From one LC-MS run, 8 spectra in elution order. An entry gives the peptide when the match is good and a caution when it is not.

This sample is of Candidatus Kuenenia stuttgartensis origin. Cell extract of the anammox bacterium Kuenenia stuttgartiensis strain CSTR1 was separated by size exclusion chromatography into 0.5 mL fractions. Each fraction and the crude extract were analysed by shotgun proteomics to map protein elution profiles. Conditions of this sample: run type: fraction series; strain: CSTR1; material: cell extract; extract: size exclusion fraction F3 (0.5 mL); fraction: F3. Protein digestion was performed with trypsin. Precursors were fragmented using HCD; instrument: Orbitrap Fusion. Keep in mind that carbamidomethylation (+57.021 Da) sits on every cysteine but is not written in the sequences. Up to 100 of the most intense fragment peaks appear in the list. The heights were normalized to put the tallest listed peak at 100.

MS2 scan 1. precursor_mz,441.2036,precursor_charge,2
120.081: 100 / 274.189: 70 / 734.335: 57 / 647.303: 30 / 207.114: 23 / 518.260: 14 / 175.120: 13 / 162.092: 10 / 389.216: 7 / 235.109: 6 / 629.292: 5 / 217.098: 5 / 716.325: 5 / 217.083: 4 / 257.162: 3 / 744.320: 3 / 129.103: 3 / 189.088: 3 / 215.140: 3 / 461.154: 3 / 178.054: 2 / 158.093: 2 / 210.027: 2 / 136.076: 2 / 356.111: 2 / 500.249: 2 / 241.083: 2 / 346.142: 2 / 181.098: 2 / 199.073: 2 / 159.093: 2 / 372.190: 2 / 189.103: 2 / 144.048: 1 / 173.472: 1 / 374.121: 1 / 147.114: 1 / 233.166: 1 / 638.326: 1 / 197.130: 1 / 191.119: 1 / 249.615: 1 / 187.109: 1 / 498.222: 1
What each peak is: [(175.12, "y1 +R"), (274.19, "y2 +V"), (389.22, "y3 +D"), (518.26, "y4 +E"), (647.30, "y5 +E"), (734.34, "y6 +S"), (235.11, "b2 +FS"), (158.09, "y1-NH3"), (257.16, "y2-NH3"), (372.19, "y3-NH3"), (500.25, "y4-H2O"), (629.29, "y5-H2O"), (716.33, "y6-H2O"), (217.10, "b2-H2O"), (346.14, "b3-H2O"), (207.11, "a2"), (189.09, "int SE-CO"), (199.07, "int SE-H2O"), (217.08, "int SE"), (356.11, "int EED-H2O"), (374.12, "int EED"), (461.15, "int SEED"), (120.08, "immonium F")]
Hits:
* FSEEDVR: very strong
Formula: C37H56N10O15 | Calculated monoisotopic mass: 880.3927 Da | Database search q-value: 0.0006 | Neutral mass: 880.393 Da

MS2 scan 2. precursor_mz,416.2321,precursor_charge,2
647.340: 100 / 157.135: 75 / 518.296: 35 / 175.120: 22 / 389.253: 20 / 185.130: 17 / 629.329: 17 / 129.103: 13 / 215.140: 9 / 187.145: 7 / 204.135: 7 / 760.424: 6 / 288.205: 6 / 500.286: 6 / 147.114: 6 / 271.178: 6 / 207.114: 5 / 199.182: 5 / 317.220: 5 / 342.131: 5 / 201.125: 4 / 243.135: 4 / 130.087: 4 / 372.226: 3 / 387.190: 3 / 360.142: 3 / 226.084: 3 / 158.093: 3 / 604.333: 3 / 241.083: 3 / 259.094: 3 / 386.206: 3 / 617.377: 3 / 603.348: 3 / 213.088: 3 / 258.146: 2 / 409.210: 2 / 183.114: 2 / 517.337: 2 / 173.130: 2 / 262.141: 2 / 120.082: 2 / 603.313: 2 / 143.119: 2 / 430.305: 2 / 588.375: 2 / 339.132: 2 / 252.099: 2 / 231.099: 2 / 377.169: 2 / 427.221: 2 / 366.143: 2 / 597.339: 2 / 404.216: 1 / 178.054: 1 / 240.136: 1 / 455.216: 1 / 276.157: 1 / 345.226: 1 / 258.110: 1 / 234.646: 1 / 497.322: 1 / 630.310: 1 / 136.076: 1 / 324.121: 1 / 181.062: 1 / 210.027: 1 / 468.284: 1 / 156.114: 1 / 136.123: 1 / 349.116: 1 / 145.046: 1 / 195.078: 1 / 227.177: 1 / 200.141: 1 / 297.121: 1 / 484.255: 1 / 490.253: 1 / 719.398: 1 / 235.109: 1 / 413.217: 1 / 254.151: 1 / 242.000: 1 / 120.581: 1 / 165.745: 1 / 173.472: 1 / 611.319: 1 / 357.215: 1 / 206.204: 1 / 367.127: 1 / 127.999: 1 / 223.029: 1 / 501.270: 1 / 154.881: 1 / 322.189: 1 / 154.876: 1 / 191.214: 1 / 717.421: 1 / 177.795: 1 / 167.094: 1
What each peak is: [(175.12, "y1 +R"), (288.21, "y2 +I"), (389.25, "y3 +T"), (518.30, "y4 +E"), (647.34, "y5 +E"), (760.42, "y6 +L"), (185.13, "b2 +AL"), (158.09, "y1-NH3"), (271.18, "y2-NH3"), (372.23, "y3-NH3"), (500.29, "y4-H2O"), (501.27, "y4-NH3"), (629.33, "y5-H2O"), (630.31, "y5-NH3"), (157.14, "a2"), (187.15, "int TI-CO"), (213.09, "int ET-H2O"), (215.14, "int TI"), (231.10, "int ET"), (241.08, "int EE-H2O"), (243.14, "int LE"), (259.09, "int EE"), (342.13, "int EET-H2O"), (360.14, "int EET")]
Hits:
* ALEETIR: strong
Formula: C35H62N10O13 | Calculated monoisotopic mass: 830.4498 Da | Neutral mass: 830.450 Da

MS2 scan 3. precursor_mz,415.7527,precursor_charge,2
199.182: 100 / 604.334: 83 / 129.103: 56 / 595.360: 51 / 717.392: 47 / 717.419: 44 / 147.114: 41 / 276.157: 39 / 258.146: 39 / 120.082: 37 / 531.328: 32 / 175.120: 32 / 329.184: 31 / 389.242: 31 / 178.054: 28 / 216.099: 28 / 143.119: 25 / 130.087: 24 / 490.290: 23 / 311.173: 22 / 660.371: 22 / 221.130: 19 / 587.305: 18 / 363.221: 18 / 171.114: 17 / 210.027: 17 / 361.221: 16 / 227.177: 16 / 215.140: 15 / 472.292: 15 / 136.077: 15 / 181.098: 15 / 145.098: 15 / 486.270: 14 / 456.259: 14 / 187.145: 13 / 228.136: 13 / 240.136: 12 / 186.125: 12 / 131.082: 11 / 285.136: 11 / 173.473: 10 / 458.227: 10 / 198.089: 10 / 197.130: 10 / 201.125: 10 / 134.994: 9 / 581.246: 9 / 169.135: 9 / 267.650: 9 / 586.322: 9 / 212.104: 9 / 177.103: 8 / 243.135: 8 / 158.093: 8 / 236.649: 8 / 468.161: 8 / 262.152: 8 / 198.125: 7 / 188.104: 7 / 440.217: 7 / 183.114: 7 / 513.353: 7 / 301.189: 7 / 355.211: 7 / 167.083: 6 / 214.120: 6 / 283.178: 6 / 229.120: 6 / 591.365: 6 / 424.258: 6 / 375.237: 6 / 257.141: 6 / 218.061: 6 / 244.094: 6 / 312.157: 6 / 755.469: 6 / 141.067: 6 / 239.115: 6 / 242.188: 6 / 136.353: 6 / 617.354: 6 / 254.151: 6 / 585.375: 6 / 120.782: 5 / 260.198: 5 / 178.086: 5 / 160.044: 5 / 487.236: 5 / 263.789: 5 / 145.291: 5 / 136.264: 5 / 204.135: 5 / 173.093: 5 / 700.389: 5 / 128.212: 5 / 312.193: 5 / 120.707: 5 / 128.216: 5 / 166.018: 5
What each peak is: [(147.11, "y1 +K"), (276.16, "y2 +E"), (389.24, "y3 +L"), (490.29, "y4 +T"), (604.33, "y5 +N"), (717.42, "y6 +L"), (227.18, "b2 +LL"), (129.10, "y1-H2O"), (130.09, "y1-NH3"), (258.15, "y2-H2O"), (586.32, "y5-H2O"), (587.31, "y5-NH3"), (700.39, "y6-NH3"), (424.26, "b4-H2O"), (199.18, "a2"), (311.17, "int LNT-H2O"), (329.18, "int LNT"), (458.23, "int NTLE")]
Hits:
* LLNTLEK: very strong
Formula: C37H67N9O12 | Calculated monoisotopic mass: 829.4909 Da | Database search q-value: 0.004 | Neutral mass: 829.491 Da
Probable co-eluting peptide: LGEGIVSR (2+, m/z 415.74): b2 171.11, y1 175.12, y2 262.15, y3 361.22, y5 531.33, y6 660.37, y7 717.39

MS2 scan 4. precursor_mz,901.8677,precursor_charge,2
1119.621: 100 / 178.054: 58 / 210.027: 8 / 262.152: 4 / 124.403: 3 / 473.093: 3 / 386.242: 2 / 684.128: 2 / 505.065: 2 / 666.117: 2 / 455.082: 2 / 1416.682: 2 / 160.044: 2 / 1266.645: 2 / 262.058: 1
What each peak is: no assignments
Hits: unassigned
Neutral mass: 1801.721 Da

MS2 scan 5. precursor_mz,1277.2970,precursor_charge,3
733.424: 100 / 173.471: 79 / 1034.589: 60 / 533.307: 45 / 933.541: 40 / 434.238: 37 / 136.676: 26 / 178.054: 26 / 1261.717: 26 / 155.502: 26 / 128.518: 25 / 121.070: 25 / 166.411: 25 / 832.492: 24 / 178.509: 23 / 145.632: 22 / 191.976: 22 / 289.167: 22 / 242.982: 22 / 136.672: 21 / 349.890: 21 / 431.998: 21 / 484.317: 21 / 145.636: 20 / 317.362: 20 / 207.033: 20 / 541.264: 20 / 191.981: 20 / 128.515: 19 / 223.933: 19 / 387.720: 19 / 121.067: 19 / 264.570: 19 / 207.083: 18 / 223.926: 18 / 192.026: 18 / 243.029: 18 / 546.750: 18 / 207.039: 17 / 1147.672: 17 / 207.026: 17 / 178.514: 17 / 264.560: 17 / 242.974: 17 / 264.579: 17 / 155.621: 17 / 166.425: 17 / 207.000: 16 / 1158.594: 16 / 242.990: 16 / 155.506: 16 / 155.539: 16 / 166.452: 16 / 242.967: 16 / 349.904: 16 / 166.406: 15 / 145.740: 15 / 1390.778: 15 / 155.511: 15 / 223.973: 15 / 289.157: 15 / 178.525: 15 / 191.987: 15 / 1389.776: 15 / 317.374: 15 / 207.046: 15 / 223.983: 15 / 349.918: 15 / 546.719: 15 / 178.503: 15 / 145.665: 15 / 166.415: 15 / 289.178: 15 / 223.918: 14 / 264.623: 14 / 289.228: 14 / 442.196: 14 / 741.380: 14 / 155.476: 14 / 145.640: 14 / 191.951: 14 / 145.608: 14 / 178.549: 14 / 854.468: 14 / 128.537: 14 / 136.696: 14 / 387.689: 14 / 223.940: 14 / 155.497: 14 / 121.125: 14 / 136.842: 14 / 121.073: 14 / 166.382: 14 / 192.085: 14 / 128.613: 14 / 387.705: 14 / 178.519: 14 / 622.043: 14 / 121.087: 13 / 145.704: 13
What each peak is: [(434.24, "y4"), (533.31, "y5 +V"), (733.42, "y7 +SI"), (832.49, "y8 +V"), (933.54, "y9 +T"), (1034.59, "y10 +T"), (1147.67, "y11 +L"), (1261.72, "y12 +N"), (1389.78, "y13 +Q"), (1158.59, "y22^2"), (541.26, "b6-H2O"), (741.38, "b8-H2O"), (854.47, "b9-H2O"), (1390.78, "y13 isotope")]
Hits:
* VVSGDTVTIYYNDSPSASNENNLQNLTTVSIVTSAR: strong
Formula: C162H261N45O62 | Calculated monoisotopic mass: 3828.8654 Da | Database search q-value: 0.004 | Neutral mass: 3828.869 Da

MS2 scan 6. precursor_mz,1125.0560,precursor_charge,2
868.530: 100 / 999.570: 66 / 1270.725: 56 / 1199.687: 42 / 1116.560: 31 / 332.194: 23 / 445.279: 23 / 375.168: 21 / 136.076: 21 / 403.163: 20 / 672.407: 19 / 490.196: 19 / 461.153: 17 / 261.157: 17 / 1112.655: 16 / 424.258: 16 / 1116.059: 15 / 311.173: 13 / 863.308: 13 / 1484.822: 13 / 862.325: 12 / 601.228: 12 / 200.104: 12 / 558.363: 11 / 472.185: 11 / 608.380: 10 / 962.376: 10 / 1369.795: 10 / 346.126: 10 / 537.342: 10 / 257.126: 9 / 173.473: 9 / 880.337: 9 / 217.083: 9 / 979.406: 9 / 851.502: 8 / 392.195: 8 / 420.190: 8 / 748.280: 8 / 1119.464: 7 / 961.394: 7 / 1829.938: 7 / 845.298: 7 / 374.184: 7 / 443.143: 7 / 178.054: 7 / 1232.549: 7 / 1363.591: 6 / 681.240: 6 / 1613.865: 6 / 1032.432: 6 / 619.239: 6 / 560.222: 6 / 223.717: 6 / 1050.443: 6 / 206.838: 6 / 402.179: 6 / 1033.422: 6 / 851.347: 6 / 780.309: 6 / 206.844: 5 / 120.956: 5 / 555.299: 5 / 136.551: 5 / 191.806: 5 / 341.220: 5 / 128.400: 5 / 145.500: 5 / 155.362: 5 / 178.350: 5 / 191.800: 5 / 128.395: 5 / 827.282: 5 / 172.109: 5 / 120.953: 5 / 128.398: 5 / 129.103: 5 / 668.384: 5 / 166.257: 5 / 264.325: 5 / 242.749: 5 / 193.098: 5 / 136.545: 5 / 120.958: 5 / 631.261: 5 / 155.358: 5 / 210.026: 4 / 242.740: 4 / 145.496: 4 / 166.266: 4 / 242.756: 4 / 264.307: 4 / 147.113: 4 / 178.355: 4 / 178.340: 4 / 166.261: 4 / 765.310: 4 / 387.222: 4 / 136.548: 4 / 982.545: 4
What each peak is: [(147.11, "y1 +K"), (261.16, "y2 +N"), (332.19, "y3 +A"), (445.28, "y4 +L"), (558.36, "y5 +L"), (672.41, "y6 +N"), (868.53, "y8 +PV"), (999.57, "y9 +M"), (1112.66, "y10 +I"), (1199.69, "y11 +S"), (1270.73, "y12 +A"), (1369.80, "y13 +V"), (1484.82, "y14 +D"), (1613.87, "y15 +E"), (1829.94, "y17 +SE"), (200.10, "b2 +QA"), (257.13, "b3 +G"), (420.19, "b4 +Y"), (765.31, "b7 +SEE"), (880.34, "b8 +D"), (979.41, "b9 +V"), (1050.44, "b10 +A"), (129.10, "y1-H2O"), (851.50, "y8-NH3"), (982.55, "y9-NH3"), (402.18, "b4-H2O"), (403.16, "b4-NH3"), (490.20, "b5-NH3"), (619.24, "b6-NH3"), (748.28, "b7-NH3"), (862.33, "b8-H2O"), (863.31, "b8-NH3"), (961.39, "b9-H2O"), (962.38, "b9-NH3"), (1032.43, "b10-H2O"), (1033.42, "b10-NH3"), (1119.46, "b11-H2O"), (1232.55, "b12-H2O"), (1363.59, "b13-H2O"), (172.11, "a2"), (392.20, "a4"), (1116.06, "precursor-H2O^2"), (1116.56, "precursor-NH3^2"), (217.08, "int SE"), (311.17, "int PVN"), (341.22, "int NLL"), (346.13, "int SEE"), (424.26, "int PVNL"), (461.15, "int SEED"), (537.34, "int PVNLL"), (608.38, "int PVNLLA"), (136.08, "immonium Y")]
Hits:
* QAGYSEEDVASIMPVNLLANK: very strong
Formula: C97H157N25O34S | Calculated monoisotopic mass: 2248.1045 Da | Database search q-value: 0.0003 | Neutral mass: 2248.097 Da

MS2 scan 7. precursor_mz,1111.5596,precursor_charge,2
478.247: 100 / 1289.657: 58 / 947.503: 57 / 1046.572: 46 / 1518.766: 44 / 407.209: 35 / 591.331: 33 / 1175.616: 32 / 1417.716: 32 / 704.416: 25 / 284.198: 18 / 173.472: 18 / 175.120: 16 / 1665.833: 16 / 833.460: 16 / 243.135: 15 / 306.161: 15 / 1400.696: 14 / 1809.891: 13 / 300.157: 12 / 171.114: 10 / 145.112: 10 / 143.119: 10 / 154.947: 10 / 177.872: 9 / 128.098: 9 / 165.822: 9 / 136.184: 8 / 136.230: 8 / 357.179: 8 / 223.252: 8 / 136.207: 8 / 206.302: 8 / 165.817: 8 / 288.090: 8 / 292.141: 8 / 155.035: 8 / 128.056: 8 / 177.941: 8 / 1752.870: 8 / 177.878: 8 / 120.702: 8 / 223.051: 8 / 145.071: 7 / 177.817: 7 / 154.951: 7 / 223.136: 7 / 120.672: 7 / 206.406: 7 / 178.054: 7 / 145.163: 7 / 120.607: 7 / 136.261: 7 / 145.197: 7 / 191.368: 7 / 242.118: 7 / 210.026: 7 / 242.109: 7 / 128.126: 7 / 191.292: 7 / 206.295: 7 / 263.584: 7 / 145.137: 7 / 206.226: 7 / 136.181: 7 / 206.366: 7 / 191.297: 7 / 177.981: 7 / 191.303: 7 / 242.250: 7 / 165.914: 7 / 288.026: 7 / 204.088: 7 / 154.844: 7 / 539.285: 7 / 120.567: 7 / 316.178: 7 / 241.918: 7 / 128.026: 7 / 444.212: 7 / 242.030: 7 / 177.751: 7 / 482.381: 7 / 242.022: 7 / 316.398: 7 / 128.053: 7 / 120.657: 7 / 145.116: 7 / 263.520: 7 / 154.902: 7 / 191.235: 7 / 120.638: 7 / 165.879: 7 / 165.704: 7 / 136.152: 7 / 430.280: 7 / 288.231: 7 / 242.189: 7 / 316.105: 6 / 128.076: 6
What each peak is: [(175.12, "y1 +R"), (306.16, "y2 +M"), (407.21, "y3 +T"), (478.25, "y4 +A"), (591.33, "y5 +I"), (704.42, "y6 +L"), (833.46, "y7 +E"), (947.50, "y8 +N"), (1046.57, "y9 +V"), (1175.62, "y10 +E"), (1289.66, "y11 +N"), (1417.72, "y12 +Q"), (1518.77, "y13 +T"), (1665.83, "y14 +F"), (1752.87, "y15 +S"), (1809.89, "y16 +G"), (171.11, "b2 +GI"), (284.20, "b3 +I"), (1400.70, "y12-NH3"), (539.29, "b6-H2O"), (143.12, "a2"), (243.14, "int IE"), (300.16, "int IEG"), (357.18, "int NEL")]
Hits:
* GIIEGSFTQNEVNELIATMR: very strong
Formula: C95H156N26O33S | Calculated monoisotopic mass: 2221.1049 Da | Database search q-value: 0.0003 | Neutral mass: 2221.105 Da

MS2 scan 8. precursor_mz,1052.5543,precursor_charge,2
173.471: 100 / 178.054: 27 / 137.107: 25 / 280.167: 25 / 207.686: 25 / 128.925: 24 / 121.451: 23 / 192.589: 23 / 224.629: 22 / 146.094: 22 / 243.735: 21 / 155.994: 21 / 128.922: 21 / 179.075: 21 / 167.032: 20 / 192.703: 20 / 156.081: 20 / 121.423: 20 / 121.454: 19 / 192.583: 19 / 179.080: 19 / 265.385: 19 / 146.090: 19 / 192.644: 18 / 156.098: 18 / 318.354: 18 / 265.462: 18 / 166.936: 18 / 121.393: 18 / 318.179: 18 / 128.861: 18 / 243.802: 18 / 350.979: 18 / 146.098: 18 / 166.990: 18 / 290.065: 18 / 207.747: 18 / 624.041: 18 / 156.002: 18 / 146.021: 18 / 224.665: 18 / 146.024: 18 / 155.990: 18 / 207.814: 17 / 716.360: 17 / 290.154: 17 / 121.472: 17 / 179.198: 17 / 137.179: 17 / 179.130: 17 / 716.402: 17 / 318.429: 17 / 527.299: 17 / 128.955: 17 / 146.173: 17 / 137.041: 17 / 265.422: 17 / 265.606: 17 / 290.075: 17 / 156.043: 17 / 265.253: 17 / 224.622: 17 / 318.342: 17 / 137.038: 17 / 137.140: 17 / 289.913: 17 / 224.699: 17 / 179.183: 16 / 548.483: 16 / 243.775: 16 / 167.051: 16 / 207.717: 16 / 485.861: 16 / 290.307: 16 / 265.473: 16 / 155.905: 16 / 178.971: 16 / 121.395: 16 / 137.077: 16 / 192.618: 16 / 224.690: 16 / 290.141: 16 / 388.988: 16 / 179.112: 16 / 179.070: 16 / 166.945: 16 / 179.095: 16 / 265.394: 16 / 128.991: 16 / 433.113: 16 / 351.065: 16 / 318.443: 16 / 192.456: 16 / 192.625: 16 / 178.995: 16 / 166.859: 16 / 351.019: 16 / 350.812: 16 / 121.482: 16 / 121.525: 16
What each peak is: no assignments
Hits: unknown
Neutral mass: 2103.094 Da